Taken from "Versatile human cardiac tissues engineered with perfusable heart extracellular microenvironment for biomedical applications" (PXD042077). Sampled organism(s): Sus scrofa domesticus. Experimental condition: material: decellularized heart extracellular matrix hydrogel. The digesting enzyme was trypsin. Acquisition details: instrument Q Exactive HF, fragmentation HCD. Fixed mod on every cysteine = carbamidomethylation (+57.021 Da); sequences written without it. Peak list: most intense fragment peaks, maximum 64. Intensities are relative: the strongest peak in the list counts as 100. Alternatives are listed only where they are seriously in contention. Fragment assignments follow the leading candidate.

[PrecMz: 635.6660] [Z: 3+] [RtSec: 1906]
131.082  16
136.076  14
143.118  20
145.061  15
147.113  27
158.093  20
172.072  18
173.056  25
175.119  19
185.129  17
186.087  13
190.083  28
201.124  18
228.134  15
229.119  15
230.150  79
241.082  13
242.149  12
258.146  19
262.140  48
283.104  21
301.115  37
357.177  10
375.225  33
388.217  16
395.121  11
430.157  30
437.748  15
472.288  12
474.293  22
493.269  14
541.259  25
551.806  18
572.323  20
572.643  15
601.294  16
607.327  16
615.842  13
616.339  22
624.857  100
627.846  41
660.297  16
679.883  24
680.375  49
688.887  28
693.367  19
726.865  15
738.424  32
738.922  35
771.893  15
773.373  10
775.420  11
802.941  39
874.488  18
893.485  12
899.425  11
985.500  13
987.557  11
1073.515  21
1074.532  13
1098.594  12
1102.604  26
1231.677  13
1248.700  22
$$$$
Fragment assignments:
147.113: y_1 +K
262.140: y_2 +D
375.225: y_3 +I
474.293: y_4 +V
1248.700: y_11
624.857: y_11(2+)
688.887: y_12(2+) +Q
738.424: y_13(2+) +V
802.941: y_14(2+) +E
173.056: b_2 +DG
301.115: b_3 +Q
430.157: b_4 +E
1231.677: y_11-NH3
616.339: y_11-NH3(2+)
679.883: y_12-H2O(2+)
680.375: y_12-NH3(2+)
283.104: b_3-H2O
145.061: a_2
158.093: internal-GQ-CO
186.087: internal-GQ
201.124: internal-EV-CO
228.134: internal-VQ
229.119: internal-EV
357.177: internal-QEV
738.922: y_13(2+) 13C
Sequence: DGQEVQPGDRVHIVIDK (0.99)
PTMs: none
Chemical formula: C81H133N25O28
Explained intensity: 50%
Bond coverage: 9 of 16
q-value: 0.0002
Observed mass: 1903.976 Da
Residues whose order the peaks leave open: D1-G2, P7-I13